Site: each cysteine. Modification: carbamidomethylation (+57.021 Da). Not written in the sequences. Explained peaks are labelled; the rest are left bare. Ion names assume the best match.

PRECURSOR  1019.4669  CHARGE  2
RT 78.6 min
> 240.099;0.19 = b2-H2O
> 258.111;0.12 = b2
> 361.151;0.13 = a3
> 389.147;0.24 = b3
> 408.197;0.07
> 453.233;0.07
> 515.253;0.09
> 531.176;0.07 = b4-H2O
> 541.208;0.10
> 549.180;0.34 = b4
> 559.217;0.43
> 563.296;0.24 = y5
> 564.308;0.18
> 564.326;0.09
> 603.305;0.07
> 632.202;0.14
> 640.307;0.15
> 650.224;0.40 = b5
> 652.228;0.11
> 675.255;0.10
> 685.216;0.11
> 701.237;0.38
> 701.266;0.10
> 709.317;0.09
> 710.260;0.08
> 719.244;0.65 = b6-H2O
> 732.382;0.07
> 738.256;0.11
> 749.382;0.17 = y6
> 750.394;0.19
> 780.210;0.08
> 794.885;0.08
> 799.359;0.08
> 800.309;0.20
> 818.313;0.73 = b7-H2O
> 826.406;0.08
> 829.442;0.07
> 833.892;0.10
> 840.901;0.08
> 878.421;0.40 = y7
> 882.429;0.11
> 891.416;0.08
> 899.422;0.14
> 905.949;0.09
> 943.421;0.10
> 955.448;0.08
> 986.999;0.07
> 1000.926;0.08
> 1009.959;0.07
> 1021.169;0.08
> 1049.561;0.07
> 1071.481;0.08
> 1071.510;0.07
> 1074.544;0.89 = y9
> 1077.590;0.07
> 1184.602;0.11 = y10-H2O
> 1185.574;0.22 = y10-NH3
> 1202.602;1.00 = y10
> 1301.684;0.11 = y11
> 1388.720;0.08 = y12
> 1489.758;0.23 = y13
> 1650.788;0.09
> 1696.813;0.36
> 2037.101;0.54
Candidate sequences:
#1 (ac)-TNMCTSVQPVEWSTDLK | near certain
PTMs: acetylation on the N-terminus
Theoretical neutral mass: 2036.9183 Da
Explained intensity: 52%
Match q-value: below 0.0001

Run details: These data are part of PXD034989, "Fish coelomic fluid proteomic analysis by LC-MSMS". The protein sample was treated with trypsin for digestion. The experiment used timsTOF Pro as its mass spectrometer.